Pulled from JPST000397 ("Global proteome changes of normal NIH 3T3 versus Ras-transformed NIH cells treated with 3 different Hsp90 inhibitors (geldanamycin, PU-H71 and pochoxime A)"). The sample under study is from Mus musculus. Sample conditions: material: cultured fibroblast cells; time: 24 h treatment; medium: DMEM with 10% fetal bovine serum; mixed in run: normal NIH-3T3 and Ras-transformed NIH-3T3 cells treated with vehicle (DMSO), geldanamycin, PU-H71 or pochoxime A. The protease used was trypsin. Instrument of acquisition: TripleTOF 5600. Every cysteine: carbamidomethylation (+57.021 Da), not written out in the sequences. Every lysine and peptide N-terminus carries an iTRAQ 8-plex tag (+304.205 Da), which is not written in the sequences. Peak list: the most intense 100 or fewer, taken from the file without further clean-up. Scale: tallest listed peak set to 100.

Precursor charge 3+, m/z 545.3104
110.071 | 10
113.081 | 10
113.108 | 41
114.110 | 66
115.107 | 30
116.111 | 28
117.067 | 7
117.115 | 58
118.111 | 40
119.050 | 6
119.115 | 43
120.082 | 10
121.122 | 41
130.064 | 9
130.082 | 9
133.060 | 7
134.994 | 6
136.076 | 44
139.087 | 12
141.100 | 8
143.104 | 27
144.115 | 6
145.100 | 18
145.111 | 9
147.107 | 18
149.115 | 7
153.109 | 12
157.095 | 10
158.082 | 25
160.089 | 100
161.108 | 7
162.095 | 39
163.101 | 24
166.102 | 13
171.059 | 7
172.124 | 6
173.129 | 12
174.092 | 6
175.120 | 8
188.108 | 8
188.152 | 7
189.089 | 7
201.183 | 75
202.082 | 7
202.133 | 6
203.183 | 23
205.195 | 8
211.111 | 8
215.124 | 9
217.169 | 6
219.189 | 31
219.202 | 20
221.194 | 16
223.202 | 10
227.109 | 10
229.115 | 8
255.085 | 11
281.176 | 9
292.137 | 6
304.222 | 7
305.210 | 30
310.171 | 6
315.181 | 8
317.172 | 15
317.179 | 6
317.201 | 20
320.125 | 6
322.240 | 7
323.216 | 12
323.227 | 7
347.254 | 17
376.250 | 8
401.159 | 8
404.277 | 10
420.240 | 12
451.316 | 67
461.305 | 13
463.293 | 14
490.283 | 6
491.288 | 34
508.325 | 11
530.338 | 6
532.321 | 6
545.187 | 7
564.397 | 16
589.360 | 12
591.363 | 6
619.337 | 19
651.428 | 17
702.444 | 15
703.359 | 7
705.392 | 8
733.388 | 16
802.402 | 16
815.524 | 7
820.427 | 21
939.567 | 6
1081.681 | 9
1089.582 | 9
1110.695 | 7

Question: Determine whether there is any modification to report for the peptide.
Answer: The answer is no.

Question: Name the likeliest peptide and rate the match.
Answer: {"WQNSYSIK": "good, 90%"}

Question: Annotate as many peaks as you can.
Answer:
y1: 451.316
y2: 564.397
y3: 651.428
b1: 491.288
b2: 619.337
b3: 733.388
b4: 820.427
b4-H2O: 802.402
a1: 463.293
a3: 705.392
immonium Y: 136.076
tag ion: 305.210
tag reporter: 113.108
tag reporter: 114.110
tag reporter: 115.107
tag reporter: 116.111
tag reporter: 117.115
tag reporter: 118.111
tag reporter: 119.115
tag reporter: 121.122

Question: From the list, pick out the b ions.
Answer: b1, b2, b3 and b4.

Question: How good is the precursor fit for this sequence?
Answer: The error is +0.5 ppm relative to the theoretical m/z of 545.3101.

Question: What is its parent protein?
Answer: Ubiquitin-conjugating enzyme E2 variant 2 (Ube2v2, Q9D2M8), residues 109 to 116.